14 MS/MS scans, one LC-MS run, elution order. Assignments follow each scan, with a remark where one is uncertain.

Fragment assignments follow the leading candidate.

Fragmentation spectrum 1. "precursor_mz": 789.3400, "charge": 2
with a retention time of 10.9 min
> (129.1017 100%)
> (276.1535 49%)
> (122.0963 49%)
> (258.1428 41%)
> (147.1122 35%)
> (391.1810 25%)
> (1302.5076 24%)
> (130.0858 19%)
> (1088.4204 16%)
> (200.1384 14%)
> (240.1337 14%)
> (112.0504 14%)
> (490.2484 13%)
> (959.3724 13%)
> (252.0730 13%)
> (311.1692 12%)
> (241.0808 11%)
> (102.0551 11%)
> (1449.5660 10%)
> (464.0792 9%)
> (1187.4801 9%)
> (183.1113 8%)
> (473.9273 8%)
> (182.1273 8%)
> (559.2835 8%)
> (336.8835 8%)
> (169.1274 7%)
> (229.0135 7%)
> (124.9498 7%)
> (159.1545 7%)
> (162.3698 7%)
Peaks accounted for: no assignments
Sequences that fit: unassigned
Precursor neutral mass: 1576.665 Da

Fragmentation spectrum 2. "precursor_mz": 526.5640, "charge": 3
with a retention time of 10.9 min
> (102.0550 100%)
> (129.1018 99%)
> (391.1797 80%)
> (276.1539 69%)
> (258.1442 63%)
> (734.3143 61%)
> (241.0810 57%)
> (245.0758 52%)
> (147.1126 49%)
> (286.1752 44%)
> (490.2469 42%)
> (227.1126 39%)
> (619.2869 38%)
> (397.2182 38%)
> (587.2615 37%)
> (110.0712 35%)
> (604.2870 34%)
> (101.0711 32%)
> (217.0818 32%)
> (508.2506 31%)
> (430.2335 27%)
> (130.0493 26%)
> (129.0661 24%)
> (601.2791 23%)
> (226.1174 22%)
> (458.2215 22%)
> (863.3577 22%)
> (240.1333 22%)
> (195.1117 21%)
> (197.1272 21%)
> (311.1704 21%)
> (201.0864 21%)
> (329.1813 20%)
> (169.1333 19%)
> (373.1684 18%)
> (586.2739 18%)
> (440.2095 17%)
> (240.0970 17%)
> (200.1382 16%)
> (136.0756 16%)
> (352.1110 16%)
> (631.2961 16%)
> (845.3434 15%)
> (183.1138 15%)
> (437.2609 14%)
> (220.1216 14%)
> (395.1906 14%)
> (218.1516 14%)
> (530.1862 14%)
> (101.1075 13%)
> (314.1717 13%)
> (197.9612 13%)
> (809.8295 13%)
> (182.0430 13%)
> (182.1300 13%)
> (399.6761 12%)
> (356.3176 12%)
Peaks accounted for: no assignments
Sequences that fit: no peptide assigned
Precursor neutral mass: 1576.670 Da

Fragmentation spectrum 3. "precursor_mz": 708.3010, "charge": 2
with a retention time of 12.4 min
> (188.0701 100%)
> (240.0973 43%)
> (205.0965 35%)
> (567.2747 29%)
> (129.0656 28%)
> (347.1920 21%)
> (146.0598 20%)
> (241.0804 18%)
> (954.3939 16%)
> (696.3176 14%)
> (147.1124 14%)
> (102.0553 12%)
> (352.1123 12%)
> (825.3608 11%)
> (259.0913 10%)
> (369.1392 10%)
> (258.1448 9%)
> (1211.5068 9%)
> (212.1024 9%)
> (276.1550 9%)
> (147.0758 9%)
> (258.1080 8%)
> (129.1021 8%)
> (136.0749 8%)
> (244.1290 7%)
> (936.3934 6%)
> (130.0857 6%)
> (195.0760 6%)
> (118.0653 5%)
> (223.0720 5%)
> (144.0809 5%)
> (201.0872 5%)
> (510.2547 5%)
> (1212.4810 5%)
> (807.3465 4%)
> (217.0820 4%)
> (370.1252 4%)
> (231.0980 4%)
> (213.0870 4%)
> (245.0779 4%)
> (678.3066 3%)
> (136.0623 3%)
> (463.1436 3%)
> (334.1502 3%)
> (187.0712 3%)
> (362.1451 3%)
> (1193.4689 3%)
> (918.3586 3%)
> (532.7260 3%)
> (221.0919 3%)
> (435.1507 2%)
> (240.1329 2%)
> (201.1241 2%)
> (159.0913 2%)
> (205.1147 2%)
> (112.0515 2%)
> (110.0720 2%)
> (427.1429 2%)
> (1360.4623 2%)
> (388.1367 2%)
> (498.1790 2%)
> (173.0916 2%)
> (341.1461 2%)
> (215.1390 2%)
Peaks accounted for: y4 = 567.27, y5 = 696.32, y6 = 825.36, y5-H2O = 678.31, y6-H2O = 807.35, imm E = 102.06
Sequences that fit:
1. QLM(ox)N(deam)SEENMFR - very low
2. QLM(ox)NSEENMFR as its M+1 isotope - very low
Precursor neutral mass: 1414.587 Da

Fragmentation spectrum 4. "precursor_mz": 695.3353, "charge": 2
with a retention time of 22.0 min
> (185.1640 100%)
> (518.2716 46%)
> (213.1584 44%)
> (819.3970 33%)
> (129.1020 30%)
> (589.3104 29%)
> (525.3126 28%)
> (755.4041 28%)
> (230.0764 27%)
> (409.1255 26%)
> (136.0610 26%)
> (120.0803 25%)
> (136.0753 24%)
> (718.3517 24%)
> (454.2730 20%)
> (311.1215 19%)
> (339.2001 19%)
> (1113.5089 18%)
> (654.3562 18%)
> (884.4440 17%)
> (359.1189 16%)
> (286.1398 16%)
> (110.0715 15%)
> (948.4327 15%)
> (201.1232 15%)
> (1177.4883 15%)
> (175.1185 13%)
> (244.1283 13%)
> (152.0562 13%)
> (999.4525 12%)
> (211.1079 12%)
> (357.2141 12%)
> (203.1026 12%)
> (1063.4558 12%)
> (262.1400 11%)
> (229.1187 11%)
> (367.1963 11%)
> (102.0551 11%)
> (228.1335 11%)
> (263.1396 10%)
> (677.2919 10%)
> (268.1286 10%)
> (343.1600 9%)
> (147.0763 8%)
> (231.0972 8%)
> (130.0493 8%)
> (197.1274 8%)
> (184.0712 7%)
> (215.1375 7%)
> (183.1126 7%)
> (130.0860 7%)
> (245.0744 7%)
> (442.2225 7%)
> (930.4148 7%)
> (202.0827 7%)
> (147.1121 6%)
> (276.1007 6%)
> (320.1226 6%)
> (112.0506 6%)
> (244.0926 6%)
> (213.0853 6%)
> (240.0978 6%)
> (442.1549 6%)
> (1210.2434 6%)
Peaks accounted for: y1 = 175.12, y4 = 518.27, y5 = 589.31, y7 = 819.40, y8 = 948.43, y9 = 1063.46, y10 = 1177.49, b2 = 213.16, b4 = 442.22, y4-CH4SO = 454.27, y5-CH4SO = 525.31, y7-CH4SO = 755.40, y8-CH4SO = 884.44, y8-H2O = 930.41, y10-CH4SO = 1113.51, a2 = 185.16, int LND = 343.16, int NDE = 359.12, imm E = 102.06
Sequences that fit:
1. VLNDESE(me)APM(ox)VR - low
2. VLNDESE(me)AP(ox)MVR - very low
3. VLNDE(me)SEAPM(ox)VR - very low
Precursor neutral mass: 1388.656 Da

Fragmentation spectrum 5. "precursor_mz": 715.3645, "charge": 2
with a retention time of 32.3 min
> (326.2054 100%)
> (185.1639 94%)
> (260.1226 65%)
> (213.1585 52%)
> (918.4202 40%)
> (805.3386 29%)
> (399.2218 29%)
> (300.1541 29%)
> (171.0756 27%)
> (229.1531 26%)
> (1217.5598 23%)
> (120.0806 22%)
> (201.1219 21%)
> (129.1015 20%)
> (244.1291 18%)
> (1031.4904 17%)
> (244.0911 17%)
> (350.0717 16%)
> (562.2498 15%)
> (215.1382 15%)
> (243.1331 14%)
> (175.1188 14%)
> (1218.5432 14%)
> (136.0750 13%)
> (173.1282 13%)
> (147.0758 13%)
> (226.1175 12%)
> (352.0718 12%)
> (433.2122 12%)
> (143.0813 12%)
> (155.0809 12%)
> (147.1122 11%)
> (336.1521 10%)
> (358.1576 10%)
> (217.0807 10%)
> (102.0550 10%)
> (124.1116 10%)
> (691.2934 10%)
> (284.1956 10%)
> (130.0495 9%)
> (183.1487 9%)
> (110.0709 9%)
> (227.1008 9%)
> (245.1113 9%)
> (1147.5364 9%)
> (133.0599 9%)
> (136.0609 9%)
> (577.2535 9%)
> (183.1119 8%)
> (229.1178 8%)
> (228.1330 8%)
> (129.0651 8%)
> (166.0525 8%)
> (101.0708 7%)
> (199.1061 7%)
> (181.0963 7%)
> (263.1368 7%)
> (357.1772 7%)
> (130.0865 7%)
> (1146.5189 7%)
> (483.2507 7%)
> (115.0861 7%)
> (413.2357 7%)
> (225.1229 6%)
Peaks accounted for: no assignments
Sequences that fit: unassigned
Precursor neutral mass: 1428.714 Da

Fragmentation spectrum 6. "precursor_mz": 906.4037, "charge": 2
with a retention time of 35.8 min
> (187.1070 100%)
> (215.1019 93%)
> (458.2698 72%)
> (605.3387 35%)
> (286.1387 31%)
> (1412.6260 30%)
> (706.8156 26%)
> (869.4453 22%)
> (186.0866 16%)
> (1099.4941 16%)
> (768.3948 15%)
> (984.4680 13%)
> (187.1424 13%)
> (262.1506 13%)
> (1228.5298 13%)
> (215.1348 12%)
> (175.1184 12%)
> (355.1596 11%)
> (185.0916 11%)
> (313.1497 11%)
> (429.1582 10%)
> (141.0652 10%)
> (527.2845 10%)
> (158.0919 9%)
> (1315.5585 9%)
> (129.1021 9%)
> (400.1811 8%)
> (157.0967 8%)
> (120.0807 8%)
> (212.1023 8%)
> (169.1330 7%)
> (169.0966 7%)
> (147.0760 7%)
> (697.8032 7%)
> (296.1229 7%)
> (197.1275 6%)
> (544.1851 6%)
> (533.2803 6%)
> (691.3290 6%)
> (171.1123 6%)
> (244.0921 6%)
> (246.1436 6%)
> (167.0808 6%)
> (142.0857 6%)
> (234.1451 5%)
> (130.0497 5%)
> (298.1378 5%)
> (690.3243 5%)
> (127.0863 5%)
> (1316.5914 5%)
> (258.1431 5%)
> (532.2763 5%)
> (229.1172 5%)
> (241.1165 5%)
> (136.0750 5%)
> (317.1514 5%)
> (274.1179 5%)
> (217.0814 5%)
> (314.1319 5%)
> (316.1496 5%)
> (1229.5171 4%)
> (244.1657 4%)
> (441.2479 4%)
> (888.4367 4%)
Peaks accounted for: no assignments
Sequences that fit: no peptide assigned
Precursor neutral mass: 1810.793 Da

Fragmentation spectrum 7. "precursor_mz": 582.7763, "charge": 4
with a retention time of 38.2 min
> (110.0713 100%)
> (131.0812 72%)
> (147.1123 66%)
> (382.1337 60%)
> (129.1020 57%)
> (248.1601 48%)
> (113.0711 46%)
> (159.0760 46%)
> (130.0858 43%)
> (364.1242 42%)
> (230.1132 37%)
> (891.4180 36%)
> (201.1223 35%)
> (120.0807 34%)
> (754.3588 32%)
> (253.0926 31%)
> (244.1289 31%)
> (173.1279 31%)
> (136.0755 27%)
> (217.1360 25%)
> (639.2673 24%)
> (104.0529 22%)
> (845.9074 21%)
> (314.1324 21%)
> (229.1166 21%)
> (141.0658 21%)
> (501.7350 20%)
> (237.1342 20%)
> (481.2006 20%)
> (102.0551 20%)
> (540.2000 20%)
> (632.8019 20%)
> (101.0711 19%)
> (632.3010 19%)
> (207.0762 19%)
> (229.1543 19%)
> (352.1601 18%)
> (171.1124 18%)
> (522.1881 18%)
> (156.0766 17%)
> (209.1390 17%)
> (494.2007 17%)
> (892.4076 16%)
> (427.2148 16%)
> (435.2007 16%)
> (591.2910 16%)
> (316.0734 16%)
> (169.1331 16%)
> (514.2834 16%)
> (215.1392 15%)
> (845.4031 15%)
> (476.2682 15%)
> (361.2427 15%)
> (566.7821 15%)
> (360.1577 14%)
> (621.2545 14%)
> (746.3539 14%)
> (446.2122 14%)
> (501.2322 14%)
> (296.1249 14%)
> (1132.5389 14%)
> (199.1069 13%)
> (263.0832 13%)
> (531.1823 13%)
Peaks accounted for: y1 = 147.11, y2 = 248.16, y3 = 361.24, y4 = 476.27, y5 = 591.29, y6 = 754.36, y7 = 891.42, y7^2 = 446.21, y9^2 = 566.78, y10^2 = 632.30, y12^2 = 746.35, y14^2 = 845.40, y1-H2O = 129.10, y1-NH3 = 130.09, y8-H2O^2 = 501.23, int PTD-H2O = 296.12, int PTD = 314.13, int DHV = 352.16, int DLM = 360.16, int PTDL = 427.21, int HYDD = 531.18, imm Q = 101.07, imm M = 104.05, imm H = 110.07, imm Y = 136.08, y8-H2O^2 isotope = 501.74, y10^2 isotope = 632.80, y14^2 isotope = 845.91
Sequences that fit:
1. ATP(ox)DHVPTDLMLQHYDDLTK as its M+2 isotope - low
2. ATPDH(ox)VPTDLMLQHYDDLTK as its M+2 isotope - very low
3. ATPDHVP(ox)TDLMLQHYDDLTK as its M+2 isotope - very low
Precursor neutral mass: 2327.076 Da (M+2 peak)

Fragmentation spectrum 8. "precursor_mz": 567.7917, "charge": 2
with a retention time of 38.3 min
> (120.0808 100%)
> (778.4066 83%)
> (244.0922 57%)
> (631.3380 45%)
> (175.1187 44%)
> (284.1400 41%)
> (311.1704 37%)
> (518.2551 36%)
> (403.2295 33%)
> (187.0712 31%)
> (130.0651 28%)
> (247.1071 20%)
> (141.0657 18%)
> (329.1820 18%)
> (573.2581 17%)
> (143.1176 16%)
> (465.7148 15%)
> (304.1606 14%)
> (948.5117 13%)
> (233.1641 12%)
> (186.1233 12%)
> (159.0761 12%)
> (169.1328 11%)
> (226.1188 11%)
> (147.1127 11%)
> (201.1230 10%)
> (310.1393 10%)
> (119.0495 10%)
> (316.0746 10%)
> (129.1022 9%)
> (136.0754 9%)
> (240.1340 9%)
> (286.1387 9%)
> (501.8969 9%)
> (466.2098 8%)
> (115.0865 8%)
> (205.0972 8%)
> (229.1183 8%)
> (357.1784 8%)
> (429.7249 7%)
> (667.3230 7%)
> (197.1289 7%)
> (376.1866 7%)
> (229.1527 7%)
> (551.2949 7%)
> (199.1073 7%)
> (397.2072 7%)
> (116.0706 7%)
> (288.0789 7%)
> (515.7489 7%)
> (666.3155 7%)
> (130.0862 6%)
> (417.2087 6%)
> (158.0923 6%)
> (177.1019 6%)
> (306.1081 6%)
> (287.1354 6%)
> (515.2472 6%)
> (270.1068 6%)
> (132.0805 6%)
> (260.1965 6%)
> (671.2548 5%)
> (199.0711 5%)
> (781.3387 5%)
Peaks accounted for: y1 = 175.12, y2 = 304.16, y3 = 403.23, y4 = 518.26, y5 = 631.34, y6 = 778.41, y8 = 948.51, b2 = 187.07, b3 = 244.09, b4 = 357.18, y1-NH3 = 158.09, y2-NH3 = 287.14, a2 = 159.08, a4 = 329.18, int ID-CO = 201.12, int ID = 229.12, int DGL = 286.14, int FID = 376.19, imm F = 120.08
Sequences that fit:
1. ADGLFIDVER - medium
Precursor neutral mass: 1133.569 Da

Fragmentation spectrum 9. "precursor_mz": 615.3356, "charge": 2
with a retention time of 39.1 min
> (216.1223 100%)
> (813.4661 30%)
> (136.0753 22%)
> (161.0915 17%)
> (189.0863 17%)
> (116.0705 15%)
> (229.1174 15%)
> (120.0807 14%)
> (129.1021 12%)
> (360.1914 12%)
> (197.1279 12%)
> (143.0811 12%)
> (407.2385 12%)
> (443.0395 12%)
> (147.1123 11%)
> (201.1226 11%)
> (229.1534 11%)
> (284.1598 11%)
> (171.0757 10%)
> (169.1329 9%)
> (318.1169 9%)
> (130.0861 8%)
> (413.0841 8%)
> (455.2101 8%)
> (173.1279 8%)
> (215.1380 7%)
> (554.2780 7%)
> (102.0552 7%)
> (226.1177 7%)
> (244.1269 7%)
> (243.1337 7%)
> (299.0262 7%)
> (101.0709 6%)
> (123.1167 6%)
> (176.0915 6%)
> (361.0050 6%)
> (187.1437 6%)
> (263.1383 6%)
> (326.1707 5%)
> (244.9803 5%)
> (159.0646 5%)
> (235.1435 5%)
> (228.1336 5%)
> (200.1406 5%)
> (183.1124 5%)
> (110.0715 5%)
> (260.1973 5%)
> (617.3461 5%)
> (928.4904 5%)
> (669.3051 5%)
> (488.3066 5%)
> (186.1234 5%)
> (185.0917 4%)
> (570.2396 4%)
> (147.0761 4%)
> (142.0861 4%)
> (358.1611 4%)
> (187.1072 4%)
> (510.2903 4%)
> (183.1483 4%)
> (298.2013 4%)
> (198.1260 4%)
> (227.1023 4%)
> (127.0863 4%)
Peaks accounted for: y1 = 147.11, y2 = 260.20, y4 = 488.31, y5 = 617.35, y7 = 813.47, y7^2 = 407.24, y8 = 928.49, b2 = 189.09, y1-H2O = 129.10, y1-NH3 = 130.09, b2-H2O = 171.08, b3-H2O = 284.16, a2 = 161.09, int LDP = 326.17, int VEQ(deam) = 358.16, int PVEQ(deam) = 455.21, int PVEQ(deam)V = 554.28, imm E = 102.06
Sequences that fit:
1. STLDPVEQ(deam)VLK - high
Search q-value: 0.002 | Precursor neutral mass: 1228.657 Da

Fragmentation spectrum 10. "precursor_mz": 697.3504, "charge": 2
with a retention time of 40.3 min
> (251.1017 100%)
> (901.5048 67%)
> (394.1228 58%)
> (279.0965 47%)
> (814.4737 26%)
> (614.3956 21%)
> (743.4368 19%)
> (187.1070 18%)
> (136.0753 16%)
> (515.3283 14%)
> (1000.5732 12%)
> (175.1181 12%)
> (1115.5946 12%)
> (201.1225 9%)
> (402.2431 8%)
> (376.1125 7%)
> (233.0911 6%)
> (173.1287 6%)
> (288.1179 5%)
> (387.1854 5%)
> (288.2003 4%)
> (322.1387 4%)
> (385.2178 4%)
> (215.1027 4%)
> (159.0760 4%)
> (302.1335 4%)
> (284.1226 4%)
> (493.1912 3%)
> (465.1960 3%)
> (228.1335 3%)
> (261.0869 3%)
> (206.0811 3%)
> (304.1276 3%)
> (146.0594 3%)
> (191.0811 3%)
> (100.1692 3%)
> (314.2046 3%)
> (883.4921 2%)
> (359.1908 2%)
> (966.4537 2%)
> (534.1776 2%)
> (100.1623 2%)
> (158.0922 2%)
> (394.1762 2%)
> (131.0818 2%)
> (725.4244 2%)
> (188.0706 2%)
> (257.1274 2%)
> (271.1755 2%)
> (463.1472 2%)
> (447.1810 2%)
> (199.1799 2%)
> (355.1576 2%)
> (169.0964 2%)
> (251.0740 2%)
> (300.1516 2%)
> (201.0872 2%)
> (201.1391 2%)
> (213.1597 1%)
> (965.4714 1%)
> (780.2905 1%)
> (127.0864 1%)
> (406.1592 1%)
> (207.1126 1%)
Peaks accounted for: no assignments
Sequences that fit: unknown
Precursor neutral mass: 1392.686 Da

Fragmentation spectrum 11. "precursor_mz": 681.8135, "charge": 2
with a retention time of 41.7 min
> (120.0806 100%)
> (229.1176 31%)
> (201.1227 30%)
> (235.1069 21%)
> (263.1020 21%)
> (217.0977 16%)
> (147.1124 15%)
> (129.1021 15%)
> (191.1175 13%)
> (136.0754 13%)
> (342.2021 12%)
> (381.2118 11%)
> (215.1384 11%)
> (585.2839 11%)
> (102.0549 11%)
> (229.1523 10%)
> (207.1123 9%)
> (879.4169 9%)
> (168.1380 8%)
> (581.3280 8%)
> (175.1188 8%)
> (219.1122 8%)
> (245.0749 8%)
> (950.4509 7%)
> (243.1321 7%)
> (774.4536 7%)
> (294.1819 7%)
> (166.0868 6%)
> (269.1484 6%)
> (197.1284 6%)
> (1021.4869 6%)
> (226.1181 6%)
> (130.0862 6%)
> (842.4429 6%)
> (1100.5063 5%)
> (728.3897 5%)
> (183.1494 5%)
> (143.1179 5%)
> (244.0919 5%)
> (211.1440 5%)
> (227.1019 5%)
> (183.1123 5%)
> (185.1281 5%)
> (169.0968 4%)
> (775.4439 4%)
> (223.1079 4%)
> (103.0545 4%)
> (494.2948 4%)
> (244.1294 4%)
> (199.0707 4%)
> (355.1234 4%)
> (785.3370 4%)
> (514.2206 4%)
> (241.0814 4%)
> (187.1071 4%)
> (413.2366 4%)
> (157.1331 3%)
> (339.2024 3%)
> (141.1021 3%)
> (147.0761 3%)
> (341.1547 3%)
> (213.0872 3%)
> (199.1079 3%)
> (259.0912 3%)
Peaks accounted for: no assignments
Sequences that fit: unassigned
Precursor neutral mass: 1361.612 Da

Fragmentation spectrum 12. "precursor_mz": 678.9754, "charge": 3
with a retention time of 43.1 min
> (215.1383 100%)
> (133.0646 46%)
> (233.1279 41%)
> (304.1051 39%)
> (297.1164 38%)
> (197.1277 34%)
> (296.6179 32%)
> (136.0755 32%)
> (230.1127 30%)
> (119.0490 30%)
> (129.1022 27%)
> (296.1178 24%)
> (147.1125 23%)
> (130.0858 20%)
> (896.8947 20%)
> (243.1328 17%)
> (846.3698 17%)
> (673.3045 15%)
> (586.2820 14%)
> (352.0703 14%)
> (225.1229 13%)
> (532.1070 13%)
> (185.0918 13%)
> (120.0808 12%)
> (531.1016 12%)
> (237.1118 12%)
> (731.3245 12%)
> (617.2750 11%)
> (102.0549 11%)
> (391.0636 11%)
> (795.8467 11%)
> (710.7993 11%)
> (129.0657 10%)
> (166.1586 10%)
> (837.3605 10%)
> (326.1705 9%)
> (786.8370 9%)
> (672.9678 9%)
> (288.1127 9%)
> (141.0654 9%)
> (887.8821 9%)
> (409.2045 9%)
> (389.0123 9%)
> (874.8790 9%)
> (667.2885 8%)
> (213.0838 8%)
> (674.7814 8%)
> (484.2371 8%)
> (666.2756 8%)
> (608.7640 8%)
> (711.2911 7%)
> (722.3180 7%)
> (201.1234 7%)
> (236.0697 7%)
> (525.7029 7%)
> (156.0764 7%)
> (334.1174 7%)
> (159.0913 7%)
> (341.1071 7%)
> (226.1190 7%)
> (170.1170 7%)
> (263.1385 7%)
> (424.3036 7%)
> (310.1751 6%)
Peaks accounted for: y1 = 147.11, y2 = 310.18, y4 = 484.24, y10^2 = 617.28, y11^2 = 674.78, y12^2 = 731.32, y13^2 = 795.85, y14^2 = 846.37, y15^2 = 896.89, b2 = 243.13, y1-H2O = 129.10, y1-NH3 = 130.09, y10-NH3^2 = 608.76, y11-NH3^2 = 666.28, y12-H2O^2 = 722.32, y13-H2O^2 = 786.84, y14-H2O^2 = 837.36, y15-H2O^2 = 887.88, b2-H2O = 225.12, b3-H2O = 326.17, a1 = 102.05, a2 = 215.14, parent-H2O^3 = 672.97, parent-NH3^3 = 673.30, imm Y = 136.08
Sequences that fit:
1. ELTTEIDNNIEQISSYK and a calcium ion in place of two protons (+37.947 Da), position not fixed by the fragments - fairly high
Precursor neutral mass: 2033.904 Da

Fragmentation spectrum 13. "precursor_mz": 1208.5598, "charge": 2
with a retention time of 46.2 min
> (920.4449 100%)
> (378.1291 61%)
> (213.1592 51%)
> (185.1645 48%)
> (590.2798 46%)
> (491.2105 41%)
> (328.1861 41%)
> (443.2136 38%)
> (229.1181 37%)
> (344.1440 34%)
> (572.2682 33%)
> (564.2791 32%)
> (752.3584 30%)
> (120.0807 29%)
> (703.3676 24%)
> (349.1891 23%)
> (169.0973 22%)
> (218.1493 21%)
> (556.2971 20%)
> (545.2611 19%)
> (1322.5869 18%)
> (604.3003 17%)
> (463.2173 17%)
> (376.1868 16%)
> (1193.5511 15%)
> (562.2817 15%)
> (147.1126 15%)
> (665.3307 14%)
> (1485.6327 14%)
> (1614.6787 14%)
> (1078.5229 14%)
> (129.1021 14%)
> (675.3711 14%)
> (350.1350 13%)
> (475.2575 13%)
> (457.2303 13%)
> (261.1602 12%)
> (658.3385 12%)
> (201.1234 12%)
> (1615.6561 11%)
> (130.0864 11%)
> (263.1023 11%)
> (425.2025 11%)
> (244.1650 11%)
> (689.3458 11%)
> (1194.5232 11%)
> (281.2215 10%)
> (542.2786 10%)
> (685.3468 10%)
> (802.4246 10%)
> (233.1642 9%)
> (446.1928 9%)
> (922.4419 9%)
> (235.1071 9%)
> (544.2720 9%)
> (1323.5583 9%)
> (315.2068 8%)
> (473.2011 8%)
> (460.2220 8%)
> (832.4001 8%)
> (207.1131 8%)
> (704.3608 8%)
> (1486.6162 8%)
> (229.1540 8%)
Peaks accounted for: no assignments
Sequences that fit: no peptide assigned
Precursor neutral mass: 2415.105 Da

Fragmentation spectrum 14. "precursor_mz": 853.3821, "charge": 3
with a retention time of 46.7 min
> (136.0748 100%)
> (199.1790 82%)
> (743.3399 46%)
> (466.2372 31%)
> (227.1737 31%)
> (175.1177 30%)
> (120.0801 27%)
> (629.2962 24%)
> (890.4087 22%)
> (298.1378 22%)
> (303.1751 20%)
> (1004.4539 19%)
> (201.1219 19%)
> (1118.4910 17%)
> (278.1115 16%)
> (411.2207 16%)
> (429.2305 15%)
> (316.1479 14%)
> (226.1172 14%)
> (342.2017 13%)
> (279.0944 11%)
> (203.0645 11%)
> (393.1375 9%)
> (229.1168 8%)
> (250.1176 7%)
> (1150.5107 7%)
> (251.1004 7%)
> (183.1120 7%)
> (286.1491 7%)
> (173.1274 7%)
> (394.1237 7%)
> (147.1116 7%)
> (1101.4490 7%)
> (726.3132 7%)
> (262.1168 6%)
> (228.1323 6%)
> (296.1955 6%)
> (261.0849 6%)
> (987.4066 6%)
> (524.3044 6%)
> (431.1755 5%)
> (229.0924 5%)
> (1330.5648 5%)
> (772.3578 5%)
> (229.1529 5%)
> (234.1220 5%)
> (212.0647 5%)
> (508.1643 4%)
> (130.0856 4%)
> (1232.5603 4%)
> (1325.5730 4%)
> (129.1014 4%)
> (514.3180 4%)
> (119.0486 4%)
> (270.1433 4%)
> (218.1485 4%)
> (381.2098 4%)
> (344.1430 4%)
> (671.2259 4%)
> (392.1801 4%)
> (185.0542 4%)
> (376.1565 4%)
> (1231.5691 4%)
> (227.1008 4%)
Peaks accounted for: no assignments
Sequences that fit: no peptide assigned
Precursor neutral mass: 2557.124 Da

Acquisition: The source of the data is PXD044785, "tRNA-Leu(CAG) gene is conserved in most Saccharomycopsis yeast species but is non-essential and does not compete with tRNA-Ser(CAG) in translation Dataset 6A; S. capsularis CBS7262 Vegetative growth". Sample: Saccharomycopsis capsularis. The study asks whether the conserved tRNA-Leu(CAG) gene in Saccharomycopsis yeasts causes CUG codons to be translated as leucine, particularly during sporulation. This dataset profiles the proteome of vegetatively grown S. capsularis CBS7262. One sample was analysed as a fractionated digest and as a whole cell lysate, to check CUG codon translation by mass spectrometry. Cells scraped from YPD agar; Preomics iST lysis, LysC/trypsin digestion, optional iST column fractionation; C18 nanoLC (60 min for fractions, 180 min for whole lysate) on Q Exactive, DDA top-12 HCD. Protease used: trypsin. Setup: Q Exactive, HCD.